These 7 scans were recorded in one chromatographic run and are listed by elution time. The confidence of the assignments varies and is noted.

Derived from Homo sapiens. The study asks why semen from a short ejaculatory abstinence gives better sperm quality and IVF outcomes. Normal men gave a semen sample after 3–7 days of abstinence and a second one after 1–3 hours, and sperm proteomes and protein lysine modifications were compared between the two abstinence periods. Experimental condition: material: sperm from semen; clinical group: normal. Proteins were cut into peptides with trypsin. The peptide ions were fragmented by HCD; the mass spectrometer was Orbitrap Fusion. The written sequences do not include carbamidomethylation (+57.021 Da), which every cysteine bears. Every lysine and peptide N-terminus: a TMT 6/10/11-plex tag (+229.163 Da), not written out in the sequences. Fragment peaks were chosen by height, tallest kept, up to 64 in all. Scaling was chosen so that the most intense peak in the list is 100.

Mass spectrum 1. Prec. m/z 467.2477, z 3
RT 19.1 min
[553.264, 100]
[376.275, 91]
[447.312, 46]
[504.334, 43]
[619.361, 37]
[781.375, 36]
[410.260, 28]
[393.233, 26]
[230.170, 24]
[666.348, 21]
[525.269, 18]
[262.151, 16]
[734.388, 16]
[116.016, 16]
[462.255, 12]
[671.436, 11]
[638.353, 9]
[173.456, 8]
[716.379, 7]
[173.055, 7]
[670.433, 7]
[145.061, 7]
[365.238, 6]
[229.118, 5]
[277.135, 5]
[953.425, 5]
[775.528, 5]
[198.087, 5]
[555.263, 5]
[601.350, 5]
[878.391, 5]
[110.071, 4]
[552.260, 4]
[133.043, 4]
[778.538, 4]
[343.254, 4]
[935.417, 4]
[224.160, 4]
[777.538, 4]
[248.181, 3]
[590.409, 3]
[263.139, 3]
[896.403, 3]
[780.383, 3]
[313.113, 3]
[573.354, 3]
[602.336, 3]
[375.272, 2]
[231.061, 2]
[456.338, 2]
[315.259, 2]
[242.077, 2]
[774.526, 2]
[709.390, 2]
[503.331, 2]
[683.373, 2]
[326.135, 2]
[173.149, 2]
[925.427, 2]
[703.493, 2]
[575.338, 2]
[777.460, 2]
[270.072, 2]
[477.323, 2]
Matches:
* YCLDN(+0.98)GAK, firm
Calculated mass: 1398.7219 Da
Bond coverage: 7 of 7
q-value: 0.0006
Protein's organism: Homo sapiens
Measured neutral mass: 1398.721 Da
Interpreted peaks:
[553.264, 100] (b2)
[376.275, 91] (y1)
[447.312, 46] (y2)
[504.334, 43] (y3)
[619.361, 37] (y4)
[781.375, 36] (b4)
[410.260, 28] (n/a)
[393.233, 26] (b1)
[230.170, 24] (whole tag)
[666.348, 21] (b3)
[525.269, 18] (a2)
[262.151, 16] (n/a)
[734.388, 16] (y5)
[116.016, 16] (n/a)
[462.255, 12] (n/a)
[671.436, 11] (n/a)
[638.353, 9] (a3)
[173.456, 8] (n/a)
[716.379, 7] (y5-H2O)
[173.055, 7] (int N(+0.98)G)
[670.433, 7] (n/a)
[145.061, 7] (int N(+0.98)G-CO)
[365.238, 6] (a1)
[229.118, 5] (int LD)
[277.135, 5] (n/a)
[953.425, 5] (b6)
[775.528, 5] (n/a)
[198.087, 5] (n/a)
[555.263, 5] (n/a)
[601.350, 5] (y4-H2O)
[878.391, 5] (b5-H2O)
[110.071, 4] (n/a)
[552.260, 4] (n/a)
[133.043, 4] (imm C(cam))
[778.538, 4] (n/a)
[343.254, 4] (n/a)
[935.417, 4] (b6-H2O)
[224.160, 4] (y2++)
[777.538, 4] (n/a)
[248.181, 3] (n/a)
[590.409, 3] (n/a)
[263.139, 3] (n/a)
[896.403, 3] (b5)
[780.383, 3] (n/a)
[313.113, 3] (n/a)
[573.354, 3] (n/a)
[602.336, 3] (y4-NH3)
[375.272, 2] (n/a)
[231.061, 2] (int DN(+0.98))
[456.338, 2] (n/a)
[315.259, 2] (n/a)
[242.077, 2] (n/a)
[774.526, 2] (n/a)
[709.390, 2] (n/a)
[503.331, 2] (n/a)
[683.373, 2] (n/a)
[326.135, 2] (n/a)
[173.149, 2] (n/a)
[925.427, 2] (a6)
[703.493, 2] (n/a)
[575.338, 2] (n/a)
[777.460, 2] (n/a)
[270.072, 2] (n/a)
[477.323, 2] (n/a)

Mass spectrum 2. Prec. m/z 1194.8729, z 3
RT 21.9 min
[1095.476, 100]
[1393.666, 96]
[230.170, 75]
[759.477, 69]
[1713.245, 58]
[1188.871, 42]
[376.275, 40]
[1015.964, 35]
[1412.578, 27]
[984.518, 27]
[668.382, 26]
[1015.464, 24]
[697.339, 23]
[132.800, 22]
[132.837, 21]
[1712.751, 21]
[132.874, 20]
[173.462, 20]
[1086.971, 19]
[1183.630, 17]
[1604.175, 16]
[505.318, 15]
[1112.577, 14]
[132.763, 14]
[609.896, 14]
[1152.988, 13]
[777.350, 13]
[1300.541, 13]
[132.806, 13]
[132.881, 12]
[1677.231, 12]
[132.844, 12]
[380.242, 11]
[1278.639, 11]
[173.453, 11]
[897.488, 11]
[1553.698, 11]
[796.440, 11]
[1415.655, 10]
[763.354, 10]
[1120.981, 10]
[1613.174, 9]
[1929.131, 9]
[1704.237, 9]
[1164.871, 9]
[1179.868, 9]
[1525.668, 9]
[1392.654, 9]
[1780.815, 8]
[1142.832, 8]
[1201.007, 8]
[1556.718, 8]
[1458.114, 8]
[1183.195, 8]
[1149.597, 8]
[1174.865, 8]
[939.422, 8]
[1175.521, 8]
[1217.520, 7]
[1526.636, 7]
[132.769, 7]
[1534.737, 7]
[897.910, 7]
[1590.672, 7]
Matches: none found
Measured neutral mass: 3581.597 Da

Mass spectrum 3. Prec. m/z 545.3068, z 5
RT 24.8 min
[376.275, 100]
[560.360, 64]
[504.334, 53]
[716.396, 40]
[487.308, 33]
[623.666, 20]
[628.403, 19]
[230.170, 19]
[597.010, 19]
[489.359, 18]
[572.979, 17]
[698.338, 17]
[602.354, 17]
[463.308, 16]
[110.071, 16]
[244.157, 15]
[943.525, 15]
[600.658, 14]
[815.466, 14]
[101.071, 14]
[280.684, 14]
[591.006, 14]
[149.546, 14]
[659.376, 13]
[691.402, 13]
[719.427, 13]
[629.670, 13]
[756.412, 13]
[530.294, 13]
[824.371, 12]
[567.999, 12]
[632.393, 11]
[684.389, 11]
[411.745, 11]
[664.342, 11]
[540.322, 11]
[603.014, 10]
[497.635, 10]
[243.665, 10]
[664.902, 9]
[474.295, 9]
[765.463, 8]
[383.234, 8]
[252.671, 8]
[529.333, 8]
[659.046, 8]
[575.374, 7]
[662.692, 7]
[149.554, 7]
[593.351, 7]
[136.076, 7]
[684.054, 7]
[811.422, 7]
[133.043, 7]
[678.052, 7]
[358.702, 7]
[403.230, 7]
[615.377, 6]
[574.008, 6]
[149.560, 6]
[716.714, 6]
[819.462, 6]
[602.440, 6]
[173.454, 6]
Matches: none found
Measured neutral mass: 2721.498 Da

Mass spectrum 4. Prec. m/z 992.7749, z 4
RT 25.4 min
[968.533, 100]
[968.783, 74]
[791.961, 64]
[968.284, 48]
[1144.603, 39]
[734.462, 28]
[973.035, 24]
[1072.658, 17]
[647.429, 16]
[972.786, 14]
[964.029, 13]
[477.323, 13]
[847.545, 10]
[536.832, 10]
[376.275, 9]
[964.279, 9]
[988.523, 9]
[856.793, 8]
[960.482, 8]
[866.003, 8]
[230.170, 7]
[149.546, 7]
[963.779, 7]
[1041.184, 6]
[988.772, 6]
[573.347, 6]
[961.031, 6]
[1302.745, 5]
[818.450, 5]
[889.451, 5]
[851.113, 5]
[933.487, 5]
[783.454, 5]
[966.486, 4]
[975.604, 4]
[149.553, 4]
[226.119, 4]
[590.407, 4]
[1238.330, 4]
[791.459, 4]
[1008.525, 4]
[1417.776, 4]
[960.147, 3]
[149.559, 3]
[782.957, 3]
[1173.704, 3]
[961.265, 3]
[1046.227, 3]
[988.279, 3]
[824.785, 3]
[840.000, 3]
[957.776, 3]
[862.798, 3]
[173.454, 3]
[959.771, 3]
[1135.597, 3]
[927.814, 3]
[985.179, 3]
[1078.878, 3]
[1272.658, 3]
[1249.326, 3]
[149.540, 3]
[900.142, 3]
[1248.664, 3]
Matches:
* KLCERPLASS(+79.97)PPRLYEDDETPGALSGLTK, good
Calculated mass: 3967.0735 Da
Bond coverage: 13 of 28
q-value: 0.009
Protein's organism: Homo sapiens
Measured neutral mass: 3967.070 Da
Interpreted peaks:
[968.533, 100] (parent-H3PO4++++ isotope)
[968.783, 74] (parent-H3PO4++++ 2nd isotope)
[791.961, 64] (b10-H3PO4++)
[968.284, 48] (parent-H3PO4++++)
[1144.603, 39] (y19++)
[734.462, 28] (y5)
[973.035, 24] (n/a)
[1072.658, 17] (y9)
[647.429, 16] (y4)
[972.786, 14] (n/a)
[964.029, 13] (n/a)
[477.323, 13] (y2)
[847.545, 10] (y6)
[536.832, 10] (y9++)
[376.275, 9] (y1)
[964.279, 9] (n/a)
[988.523, 9] (parent-NH3++++)
[856.793, 8] (n/a)
[960.482, 8] (n/a)
[866.003, 8] (n/a)
[230.170, 7] (whole tag)
[149.546, 7] (n/a)
[963.779, 7] (n/a)
[1041.184, 6] (b23+++)
[988.772, 6] (parent-NH3++++ isotope)
[573.347, 6] (b5++)
[961.031, 6] (n/a)
[1302.745, 5] (y11)
[818.450, 5] (n/a)
[889.451, 5] (b18+++)
[851.113, 5] (b17+++)
[933.487, 5] (n/a)
[783.454, 5] (n/a)
[966.486, 4] (n/a)
[975.604, 4] (y8)
[149.553, 4] (n/a)
[226.119, 4] (int PGA)
[590.407, 4] (y3)
[1238.330, 4] (n/a)
[791.459, 4] (n/a)
[1008.525, 4] (n/a)
[1417.776, 4] (y12)
[960.147, 3] (n/a)
[149.559, 3] (n/a)
[782.957, 3] (n/a)
[1173.704, 3] (y10)
[961.265, 3] (n/a)
[1046.227, 3] (n/a)
[988.279, 3] (parent-H2O++++)
[824.785, 3] (n/a)
[840.000, 3] (n/a)
[957.776, 3] (n/a)
[862.798, 3] (n/a)
[173.454, 3] (n/a)
[959.771, 3] (n/a)
[1135.597, 3] (y19-H2O++)
[927.814, 3] (n/a)
[985.179, 3] (n/a)
[1078.878, 3] (b24+++)
[1272.658, 3] (n/a)
[1249.326, 3] (n/a)
[149.540, 3] (n/a)
[900.142, 3] (n/a)
[1248.664, 3] (n/a)

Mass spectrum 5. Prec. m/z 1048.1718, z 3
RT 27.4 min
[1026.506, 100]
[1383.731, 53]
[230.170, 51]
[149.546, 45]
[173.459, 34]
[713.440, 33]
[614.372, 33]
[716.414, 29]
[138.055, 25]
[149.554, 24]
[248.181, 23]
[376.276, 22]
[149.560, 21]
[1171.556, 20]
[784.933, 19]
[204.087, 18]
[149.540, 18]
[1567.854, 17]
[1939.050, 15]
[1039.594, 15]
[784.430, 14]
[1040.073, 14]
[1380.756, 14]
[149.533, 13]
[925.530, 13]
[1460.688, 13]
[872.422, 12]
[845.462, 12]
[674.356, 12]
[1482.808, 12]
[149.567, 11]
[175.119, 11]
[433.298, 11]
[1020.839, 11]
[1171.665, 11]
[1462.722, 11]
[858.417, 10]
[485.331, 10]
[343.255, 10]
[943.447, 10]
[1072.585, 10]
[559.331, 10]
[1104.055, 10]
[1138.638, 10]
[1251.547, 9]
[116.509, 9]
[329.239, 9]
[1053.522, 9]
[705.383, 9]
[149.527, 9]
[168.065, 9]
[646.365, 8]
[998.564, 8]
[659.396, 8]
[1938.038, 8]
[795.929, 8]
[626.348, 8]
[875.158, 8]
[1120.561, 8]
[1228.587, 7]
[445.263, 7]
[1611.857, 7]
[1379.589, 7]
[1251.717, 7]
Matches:
* ITDDM(+15.99)DQVELKEFCPNEQNWR picked at isotope +1, tentative
Measured neutral mass: 3141.494 Da (M+1 peak)
Interpreted peaks:
[1026.506, 100] (parent-CH4SO+++)
[1383.731, 53] (n/a)
[230.170, 51] (whole tag)
[149.546, 45] (n/a)
[173.459, 34] (n/a)
[713.440, 33] (n/a)
[614.372, 33] (n/a)
[716.414, 29] (n/a)
[138.055, 25] (n/a)
[149.554, 24] (n/a)
[248.181, 23] (n/a)
[376.276, 22] (n/a)
[149.560, 21] (n/a)
[1171.556, 20] (n/a)
[784.933, 19] (n/a)
[204.087, 18] (n/a)
[149.540, 18] (n/a)
[1567.854, 17] (n/a)
[1939.050, 15] (n/a)
[1039.594, 15] (n/a)
[784.430, 14] (n/a)
[1040.073, 14] (n/a)
[1380.756, 14] (n/a)
[149.533, 13] (n/a)
[925.530, 13] (n/a)
[1460.688, 13] (n/a)
[872.422, 12] (b6-CH4SO)
[845.462, 12] (n/a)
[674.356, 12] (b4)
[1482.808, 12] (n/a)
[149.567, 11] (n/a)
[175.119, 11] (y1)
[433.298, 11] (n/a)
[1020.839, 11] (n/a)
[1171.665, 11] (n/a)
[1462.722, 11] (n/a)
[858.417, 10] (n/a)
[485.331, 10] (n/a)
[343.255, 10] (b1)
[943.447, 10] (y7)
[1072.585, 10] (n/a)
[559.331, 10] (b3)
[1104.055, 10] (n/a)
[1138.638, 10] (n/a)
[1251.547, 9] (n/a)
[116.509, 9] (n/a)
[329.239, 9] (n/a)
[1053.522, 9] (n/a)
[705.383, 9] (n/a)
[149.527, 9] (n/a)
[168.065, 9] (n/a)
[646.365, 8] (a4)
[998.564, 8] (n/a)
[659.396, 8] (n/a)
[1938.038, 8] (n/a)
[795.929, 8] (n/a)
[626.348, 8] (n/a)
[875.158, 8] (n/a)
[1120.561, 8] (n/a)
[1228.587, 7] (b9-CH4SO)
[445.263, 7] (n/a)
[1611.857, 7] (n/a)
[1379.589, 7] (y10)
[1251.717, 7] (n/a)

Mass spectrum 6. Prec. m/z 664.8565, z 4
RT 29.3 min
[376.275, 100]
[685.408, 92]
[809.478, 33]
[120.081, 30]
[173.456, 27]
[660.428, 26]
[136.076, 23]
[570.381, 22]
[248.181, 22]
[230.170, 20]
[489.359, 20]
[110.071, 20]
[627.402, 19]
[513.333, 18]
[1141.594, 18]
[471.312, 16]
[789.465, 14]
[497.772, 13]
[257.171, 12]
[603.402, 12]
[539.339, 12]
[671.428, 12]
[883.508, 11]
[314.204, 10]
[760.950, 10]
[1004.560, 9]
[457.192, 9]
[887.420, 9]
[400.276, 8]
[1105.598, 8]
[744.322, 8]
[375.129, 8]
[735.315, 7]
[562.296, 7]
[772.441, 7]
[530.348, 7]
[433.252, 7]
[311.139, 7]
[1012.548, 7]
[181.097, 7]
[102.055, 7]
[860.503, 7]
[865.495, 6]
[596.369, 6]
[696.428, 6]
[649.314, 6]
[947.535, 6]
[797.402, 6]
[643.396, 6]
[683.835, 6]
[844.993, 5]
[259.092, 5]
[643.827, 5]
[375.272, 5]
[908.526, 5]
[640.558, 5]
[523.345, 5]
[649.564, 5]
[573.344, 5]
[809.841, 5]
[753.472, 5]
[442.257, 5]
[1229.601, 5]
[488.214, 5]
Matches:
* AVAVDPTEEYFVTGSAEGNIK picked at isotope +1, firm
Calculated mass: 2654.3845 Da
Bond coverage: 16 of 20
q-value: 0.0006
Protein's organism: Homo sapiens
Measured neutral mass: 2655.397 Da (M+1 peak)
Interpreted peaks:
[376.275, 100] (y1)
[685.408, 92] (b5)
[809.478, 33] (n/a)
[120.081, 30] (imm F)
[173.456, 27] (n/a)
[660.428, 26] (y4)
[136.076, 23] (imm Y)
[570.381, 22] (b4)
[248.181, 22] (n/a)
[230.170, 20] (whole tag)
[489.359, 20] (y2)
[110.071, 20] (n/a)
[627.402, 19] (n/a)
[513.333, 18] (n/a)
[1141.594, 18] (b9)
[471.312, 16] (b3)
[789.465, 14] (y5)
[497.772, 13] (n/a)
[257.171, 12] (n/a)
[603.402, 12] (y3)
[539.339, 12] (n/a)
[671.428, 12] (n/a)
[883.508, 11] (b7)
[314.204, 10] (n/a)
[760.950, 10] (n/a)
[1004.560, 9] (y8)
[457.192, 9] (int PTEE)
[887.420, 9] (n/a)
[400.276, 8] (b2)
[1105.598, 8] (y9)
[744.322, 8] (n/a)
[375.129, 8] (n/a)
[735.315, 7] (n/a)
[562.296, 7] (n/a)
[772.441, 7] (y5-NH3)
[530.348, 7] (n/a)
[433.252, 7] (n/a)
[311.139, 7] (int YF)
[1012.548, 7] (b8)
[181.097, 7] (n/a)
[102.055, 7] (imm E)
[860.503, 7] (y6)
[865.495, 6] (b7-H2O)
[596.369, 6] (n/a)
[696.428, 6] (n/a)
[649.314, 6] (n/a)
[947.535, 6] (y7)
[797.402, 6] (n/a)
[643.396, 6] (y4-NH3)
[683.835, 6] (n/a)
[844.993, 5] (n/a)
[259.092, 5] (int EE)
[643.827, 5] (n/a)
[375.272, 5] (n/a)
[908.526, 5] (n/a)
[640.558, 5] (n/a)
[523.345, 5] (n/a)
[649.564, 5] (n/a)
[573.344, 5] (n/a)
[809.841, 5] (n/a)
[753.472, 5] (n/a)
[442.257, 5] (n/a)
[1229.601, 5] (n/a)
[488.214, 5] (n/a)

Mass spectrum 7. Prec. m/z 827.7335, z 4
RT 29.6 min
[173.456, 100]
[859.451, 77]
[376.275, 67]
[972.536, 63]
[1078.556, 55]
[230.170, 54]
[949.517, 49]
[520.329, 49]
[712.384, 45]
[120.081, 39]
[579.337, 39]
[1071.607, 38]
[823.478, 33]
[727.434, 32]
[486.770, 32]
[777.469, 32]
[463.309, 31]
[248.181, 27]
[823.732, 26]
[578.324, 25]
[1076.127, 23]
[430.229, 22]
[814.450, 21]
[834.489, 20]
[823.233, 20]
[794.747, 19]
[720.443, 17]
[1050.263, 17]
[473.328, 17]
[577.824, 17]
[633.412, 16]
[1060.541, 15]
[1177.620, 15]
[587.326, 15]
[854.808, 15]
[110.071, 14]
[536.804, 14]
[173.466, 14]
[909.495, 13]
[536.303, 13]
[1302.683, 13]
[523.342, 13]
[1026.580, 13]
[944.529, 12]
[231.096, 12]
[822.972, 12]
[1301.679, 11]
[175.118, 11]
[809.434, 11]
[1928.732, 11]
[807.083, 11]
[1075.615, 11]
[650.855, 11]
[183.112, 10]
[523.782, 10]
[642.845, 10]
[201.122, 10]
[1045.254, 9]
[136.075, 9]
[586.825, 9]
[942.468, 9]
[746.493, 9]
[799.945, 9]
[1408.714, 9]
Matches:
* NVQKNDVNVEFSEKELSALVK picked at isotope +1, tentative
Measured neutral mass: 3306.905 Da (M+1 peak)
Interpreted peaks:
[173.456, 100] (n/a)
[859.451, 77] (n/a)
[376.275, 67] (y1)
[972.536, 63] (n/a)
[1078.556, 55] (n/a)
[230.170, 54] (whole tag)
[949.517, 49] (n/a)
[520.329, 49] (n/a)
[712.384, 45] (n/a)
[120.081, 39] (imm F)
[579.337, 39] (b6++)
[1071.607, 38] (n/a)
[823.478, 33] (parent-NH3++++ isotope)
[727.434, 32] (n/a)
[486.770, 32] (n/a)
[777.469, 32] (n/a)
[463.309, 31] (n/a)
[248.181, 27] (n/a)
[823.732, 26] (parent-NH3++++ 2nd isotope)
[578.324, 25] (n/a)
[1076.127, 23] (n/a)
[430.229, 22] (n/a)
[814.450, 21] (n/a)
[834.489, 20] (n/a)
[823.233, 20] (parent-NH3++++)
[794.747, 19] (n/a)
[720.443, 17] (n/a)
[1050.263, 17] (n/a)
[473.328, 17] (n/a)
[577.824, 17] (n/a)
[633.412, 16] (n/a)
[1060.541, 15] (n/a)
[1177.620, 15] (n/a)
[587.326, 15] (n/a)
[854.808, 15] (n/a)
[110.071, 14] (n/a)
[536.804, 14] (n/a)
[173.466, 14] (n/a)
[909.495, 13] (n/a)
[536.303, 13] (n/a)
[1302.683, 13] (n/a)
[523.342, 13] (n/a)
[1026.580, 13] (n/a)
[944.529, 12] (n/a)
[231.096, 12] (n/a)
[822.972, 12] (parent-H2O++++)
[1301.679, 11] (n/a)
[175.118, 11] (n/a)
[809.434, 11] (n/a)
[1928.732, 11] (n/a)
[807.083, 11] (n/a)
[1075.615, 11] (y15++)
[650.855, 11] (n/a)
[183.112, 10] (n/a)
[523.782, 10] (n/a)
[642.845, 10] (n/a)
[201.122, 10] (n/a)
[1045.254, 9] (n/a)
[136.075, 9] (n/a)
[586.825, 9] (n/a)
[942.468, 9] (n/a)
[746.493, 9] (y5)
[799.945, 9] (b10++)
[1408.714, 9] (n/a)